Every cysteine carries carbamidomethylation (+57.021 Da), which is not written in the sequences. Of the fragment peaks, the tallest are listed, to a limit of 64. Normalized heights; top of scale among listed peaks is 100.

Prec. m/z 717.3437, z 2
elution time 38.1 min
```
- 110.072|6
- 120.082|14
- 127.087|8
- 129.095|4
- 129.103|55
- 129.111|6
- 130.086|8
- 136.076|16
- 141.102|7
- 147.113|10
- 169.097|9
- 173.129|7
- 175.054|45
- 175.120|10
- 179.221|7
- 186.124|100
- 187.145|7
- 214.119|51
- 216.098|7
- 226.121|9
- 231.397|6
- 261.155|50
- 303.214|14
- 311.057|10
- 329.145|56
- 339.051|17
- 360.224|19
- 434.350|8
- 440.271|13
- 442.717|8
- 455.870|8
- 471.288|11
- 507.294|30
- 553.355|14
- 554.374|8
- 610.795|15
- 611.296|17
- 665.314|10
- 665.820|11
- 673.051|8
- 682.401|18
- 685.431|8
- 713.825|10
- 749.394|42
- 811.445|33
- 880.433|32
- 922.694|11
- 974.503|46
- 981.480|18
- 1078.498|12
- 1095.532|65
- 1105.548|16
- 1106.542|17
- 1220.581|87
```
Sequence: NVDMYEEIHRK
Probability correct: 0.99
Modifications: none
Molecular formula: C61H96N18O20S
Calculated monoisotopic mass: 1432.6769 Da
Error: -2.8 ppm
Intensity explained: 51%
Cleavages seen: 9 of 10
Source protein: COP9 signalosome complex subunit 1 (GPS1, Q13098)
Position in protein: 87-97
Observed mass: 1432.673 Da
Stretches of unproven order: N1-V2
Assigned peaks:
- 147.113: y1
- 303.214: y2
- 440.271: y3
- 553.355: y4
- 682.401: y5
- 811.445: y6
- 974.503: y7
- 1105.548: y8
- 1220.581: y9
- 610.795: y9++
- 214.119: b2
- 329.145: b3
- 129.103: y1-H2O
- 130.086: y1-NH3
- 186.124: a2
- 110.072: immonium H
- 136.076: immonium Y
- 611.296: y9++ M+1

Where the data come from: Species of origin: Homo sapiens. The data were collected using HCD fragmentation.